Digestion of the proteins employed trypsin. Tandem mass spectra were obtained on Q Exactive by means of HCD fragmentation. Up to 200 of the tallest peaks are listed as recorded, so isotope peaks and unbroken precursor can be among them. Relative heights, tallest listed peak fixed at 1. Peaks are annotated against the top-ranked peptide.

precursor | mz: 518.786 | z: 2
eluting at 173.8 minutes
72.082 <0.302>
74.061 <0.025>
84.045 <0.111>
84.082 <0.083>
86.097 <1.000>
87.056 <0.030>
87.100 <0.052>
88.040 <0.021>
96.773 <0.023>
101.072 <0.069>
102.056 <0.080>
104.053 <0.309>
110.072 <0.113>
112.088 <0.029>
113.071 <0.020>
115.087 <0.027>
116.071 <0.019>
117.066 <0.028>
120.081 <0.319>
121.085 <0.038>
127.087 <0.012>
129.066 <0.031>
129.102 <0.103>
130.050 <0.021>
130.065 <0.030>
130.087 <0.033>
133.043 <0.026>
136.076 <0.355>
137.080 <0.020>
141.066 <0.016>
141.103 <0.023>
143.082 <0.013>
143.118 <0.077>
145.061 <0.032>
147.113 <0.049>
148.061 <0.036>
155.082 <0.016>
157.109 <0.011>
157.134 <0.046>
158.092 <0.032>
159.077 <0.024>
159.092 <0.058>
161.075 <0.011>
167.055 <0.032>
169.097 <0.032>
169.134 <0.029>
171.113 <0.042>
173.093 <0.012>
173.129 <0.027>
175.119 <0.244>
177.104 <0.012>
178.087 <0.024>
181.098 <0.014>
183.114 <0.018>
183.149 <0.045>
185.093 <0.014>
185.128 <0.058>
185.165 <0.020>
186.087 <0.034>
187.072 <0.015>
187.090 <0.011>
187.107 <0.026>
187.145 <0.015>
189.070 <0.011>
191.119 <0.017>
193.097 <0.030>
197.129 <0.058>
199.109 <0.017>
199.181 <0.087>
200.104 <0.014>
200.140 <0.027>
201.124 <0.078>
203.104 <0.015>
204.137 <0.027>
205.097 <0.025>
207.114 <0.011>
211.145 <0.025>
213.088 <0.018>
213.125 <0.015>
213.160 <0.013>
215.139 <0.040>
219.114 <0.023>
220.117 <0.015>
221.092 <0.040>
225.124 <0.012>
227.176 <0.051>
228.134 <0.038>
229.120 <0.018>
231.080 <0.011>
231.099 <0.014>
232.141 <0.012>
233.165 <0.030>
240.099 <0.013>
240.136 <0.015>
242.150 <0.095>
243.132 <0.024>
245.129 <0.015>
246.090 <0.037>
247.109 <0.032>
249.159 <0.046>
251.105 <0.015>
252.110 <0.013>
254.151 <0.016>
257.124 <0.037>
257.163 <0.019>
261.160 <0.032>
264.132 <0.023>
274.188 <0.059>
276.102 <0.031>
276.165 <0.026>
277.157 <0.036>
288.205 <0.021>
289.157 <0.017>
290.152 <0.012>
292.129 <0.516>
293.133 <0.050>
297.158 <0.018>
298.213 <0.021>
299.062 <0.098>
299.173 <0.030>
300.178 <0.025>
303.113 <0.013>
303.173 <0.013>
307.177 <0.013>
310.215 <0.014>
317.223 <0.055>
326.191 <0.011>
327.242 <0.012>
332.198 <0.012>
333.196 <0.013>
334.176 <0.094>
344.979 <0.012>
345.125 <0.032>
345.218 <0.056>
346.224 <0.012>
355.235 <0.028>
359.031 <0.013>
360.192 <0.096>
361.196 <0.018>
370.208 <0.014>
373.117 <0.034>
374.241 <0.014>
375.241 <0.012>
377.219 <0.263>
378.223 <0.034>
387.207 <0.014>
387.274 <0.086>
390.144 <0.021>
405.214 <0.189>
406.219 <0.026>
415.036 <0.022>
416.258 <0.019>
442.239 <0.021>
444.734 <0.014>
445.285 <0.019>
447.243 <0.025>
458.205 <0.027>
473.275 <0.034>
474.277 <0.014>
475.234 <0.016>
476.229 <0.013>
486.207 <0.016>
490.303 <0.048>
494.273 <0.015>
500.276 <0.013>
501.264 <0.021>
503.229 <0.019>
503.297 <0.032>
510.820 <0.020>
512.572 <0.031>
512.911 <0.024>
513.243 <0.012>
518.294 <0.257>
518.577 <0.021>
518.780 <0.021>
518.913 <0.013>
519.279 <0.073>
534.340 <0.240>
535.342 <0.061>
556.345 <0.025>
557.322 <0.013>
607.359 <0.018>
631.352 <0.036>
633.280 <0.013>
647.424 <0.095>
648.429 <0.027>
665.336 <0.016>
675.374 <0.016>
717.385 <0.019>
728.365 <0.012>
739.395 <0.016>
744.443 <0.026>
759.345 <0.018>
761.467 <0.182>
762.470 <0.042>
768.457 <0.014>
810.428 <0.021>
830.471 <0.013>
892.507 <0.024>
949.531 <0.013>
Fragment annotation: y1 +R (175.119), y2 +V (274.188), y3 +I (387.274), y4 +F (534.340), y5 +L (647.424), y6 +N (761.467), y7 +M (892.507), y8 +G (949.531), b2 +SG (145.061), b3 +M (276.102), b4 +N (390.144), b5 +L (503.229), y1-H2O (157.109), y1-NH3 (158.092), y2-NH3 (257.163), y6-NH3 (744.443), b4-NH3 (373.117), b5-NH3 (486.207), a2 (117.066), a5 (475.234), int. GMN (303.113), immonium V (72.082), immonium L/I (86.097), immonium N (87.056), immonium M (104.053), immonium R-NH3 (112.088), immonium F (120.081), immonium L/I M+1 (87.100), immonium F M+1 (121.085), y4 M+1 (535.342), y5 M+1 (648.429), y6 M+1 (762.470)
ID: SGMNLFIVR
Estimated probability: 95%
Not ruled out: SGMNLFLVR, probability 5%
Mods: none
Chemical formula: C46H77N13O12S
Explained intensity: 35%
Neutral mass: 1035.557 Da
Cleavage: one end was not made by the enzyme
Stretches of unproven order: none